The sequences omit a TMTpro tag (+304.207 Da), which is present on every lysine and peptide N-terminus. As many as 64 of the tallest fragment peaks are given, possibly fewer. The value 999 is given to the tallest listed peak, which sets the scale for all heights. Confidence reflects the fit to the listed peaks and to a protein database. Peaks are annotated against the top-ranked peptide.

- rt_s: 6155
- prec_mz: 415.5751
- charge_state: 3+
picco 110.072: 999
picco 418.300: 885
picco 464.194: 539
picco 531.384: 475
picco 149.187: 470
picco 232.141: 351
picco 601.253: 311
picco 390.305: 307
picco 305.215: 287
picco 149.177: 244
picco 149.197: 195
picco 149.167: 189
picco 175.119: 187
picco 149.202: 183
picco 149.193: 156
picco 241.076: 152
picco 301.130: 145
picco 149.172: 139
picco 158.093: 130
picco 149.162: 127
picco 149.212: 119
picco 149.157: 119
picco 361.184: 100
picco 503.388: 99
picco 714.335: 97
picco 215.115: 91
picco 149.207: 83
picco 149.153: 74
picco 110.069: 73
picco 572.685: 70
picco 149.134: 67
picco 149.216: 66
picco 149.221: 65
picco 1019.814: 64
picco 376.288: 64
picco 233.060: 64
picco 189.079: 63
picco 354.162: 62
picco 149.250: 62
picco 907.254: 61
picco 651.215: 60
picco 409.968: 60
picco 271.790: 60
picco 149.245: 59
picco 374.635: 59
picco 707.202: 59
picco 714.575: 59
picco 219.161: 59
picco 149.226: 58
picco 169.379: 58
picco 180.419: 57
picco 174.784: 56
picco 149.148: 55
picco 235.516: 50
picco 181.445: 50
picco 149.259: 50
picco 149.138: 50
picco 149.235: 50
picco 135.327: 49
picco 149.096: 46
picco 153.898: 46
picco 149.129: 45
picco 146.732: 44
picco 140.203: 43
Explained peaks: 110.072 = imm. H, 158.093 = y1-17, 175.119 = y1, 215.115 = y2-17, 232.141 = y2, 233.060 = int CE, 241.076 = int HC, 301.130 = y5^2, 305.215 = tag ion, 354.162 = int LHC, 361.184 = y3, 390.305 = a1, 418.300 = b1, 464.194 = y4, 503.388 = a2, 531.384 = b2, 601.253 = y5, 714.335 = y6
Best candidate: LLLHCEGR
Certainty: 99%
Mods: only the fixed ones
Molecular formula: C48[13C]7H94N14[15N]2O14S
Monoisotopic mass: 1243.7032 Da
Explained intensity: 57%
Protein match: Cell adhesion molecule 3 (Cadm3, Q99N28)
Measured neutral mass: 1243.703 Da

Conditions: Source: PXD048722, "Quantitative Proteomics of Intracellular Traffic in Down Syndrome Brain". The sample material stems from Mus musculus. Experimental condition: strain: Ts65Dn x B6C3F1 offspring; material: cerebral cortex synaptic fraction; extract: Triton-insoluble synaptic fraction. The digesting enzyme was trypsin. For these measurements the instrument was Orbitrap Fusion.